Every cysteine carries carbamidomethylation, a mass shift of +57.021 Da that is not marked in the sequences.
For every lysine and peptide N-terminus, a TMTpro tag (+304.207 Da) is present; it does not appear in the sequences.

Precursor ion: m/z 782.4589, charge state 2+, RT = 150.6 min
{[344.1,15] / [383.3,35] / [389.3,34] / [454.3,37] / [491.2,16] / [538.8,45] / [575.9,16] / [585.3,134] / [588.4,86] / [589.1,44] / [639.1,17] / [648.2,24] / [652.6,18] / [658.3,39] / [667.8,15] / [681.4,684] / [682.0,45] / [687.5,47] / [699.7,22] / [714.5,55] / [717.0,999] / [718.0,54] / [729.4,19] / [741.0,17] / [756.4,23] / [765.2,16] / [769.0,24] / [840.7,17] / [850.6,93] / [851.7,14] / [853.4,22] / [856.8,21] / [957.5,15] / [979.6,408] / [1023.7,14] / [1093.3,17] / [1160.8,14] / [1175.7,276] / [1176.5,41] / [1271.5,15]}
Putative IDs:
* VVLAYEPVWAI (very strong)
Modified residues: only the fixed ones; Precursor mass error: -0.0 ppm; Bonds covered: 4 of 10; Protein: Triosephosphate isomerase (Tpi1, P17751); Protein positions: 161-171; Neutral mass: 1562.903 Da; Order taken from the database: V1-A4, P7-V8, W9-I11
Ions assigned: 389.3 y3; 585.3 y5; 588.4 a3; 687.5 b4; 714.5 y6; 850.6 b5; 851.7 b5 isotope; 979.6 b6; 1175.7 b8

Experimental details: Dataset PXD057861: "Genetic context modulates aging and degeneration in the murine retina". The biological source of the sample is Mus musculus. Experimental condition: material: retina; mixed conditions: nine mouse strains at 4, 12 and 18 months, both sexes, plus pooled carrier channel. Protease used: trypsin. Spectra were recorded on Orbitrap Eclipse using CID fragmentation. Fragment masses are of low resolution, good to about 0.5 m/z.